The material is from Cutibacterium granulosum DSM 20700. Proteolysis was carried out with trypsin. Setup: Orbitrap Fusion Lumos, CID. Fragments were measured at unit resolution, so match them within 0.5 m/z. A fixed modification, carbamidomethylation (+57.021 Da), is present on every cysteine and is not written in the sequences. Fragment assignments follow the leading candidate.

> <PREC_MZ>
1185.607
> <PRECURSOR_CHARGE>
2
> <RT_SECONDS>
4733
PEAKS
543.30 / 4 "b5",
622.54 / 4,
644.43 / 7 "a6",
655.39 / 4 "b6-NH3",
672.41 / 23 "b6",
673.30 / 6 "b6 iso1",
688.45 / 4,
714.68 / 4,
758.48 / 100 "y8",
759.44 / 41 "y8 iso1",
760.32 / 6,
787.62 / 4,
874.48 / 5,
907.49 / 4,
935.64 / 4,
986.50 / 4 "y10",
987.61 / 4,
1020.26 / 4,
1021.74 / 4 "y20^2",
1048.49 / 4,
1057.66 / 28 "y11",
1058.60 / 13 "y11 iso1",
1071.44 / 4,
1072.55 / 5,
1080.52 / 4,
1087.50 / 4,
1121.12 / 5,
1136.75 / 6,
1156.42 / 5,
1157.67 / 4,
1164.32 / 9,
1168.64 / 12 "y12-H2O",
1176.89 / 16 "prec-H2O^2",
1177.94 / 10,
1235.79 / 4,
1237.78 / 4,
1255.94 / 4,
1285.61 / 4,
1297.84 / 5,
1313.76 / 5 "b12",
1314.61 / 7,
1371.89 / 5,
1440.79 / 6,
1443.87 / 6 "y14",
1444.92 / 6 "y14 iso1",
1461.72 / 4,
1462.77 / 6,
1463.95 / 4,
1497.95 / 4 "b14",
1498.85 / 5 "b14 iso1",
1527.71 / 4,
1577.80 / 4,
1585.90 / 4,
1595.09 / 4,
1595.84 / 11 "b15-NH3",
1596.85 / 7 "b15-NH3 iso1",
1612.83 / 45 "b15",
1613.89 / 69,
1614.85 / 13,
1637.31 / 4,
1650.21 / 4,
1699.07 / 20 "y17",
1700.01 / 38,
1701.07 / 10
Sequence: RN(deam)GTLEPASWAEAIDAAVAGLTR
Conf.: 85%
Alternatives: something unlisted [15%]
Molecular formula: C102H164N30O35
Theoretical neutral mass: 2369.1975 Da
Intensity explained: 54%
Bond coverage: 8 of 22
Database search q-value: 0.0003
Source protein: NADH-quinone oxidoreductase subunit G (H641_05908, U1GHT9)
Residues: 302-324
Organism: Cutibacterium granulosum
Measured neutral mass: 2369.199 Da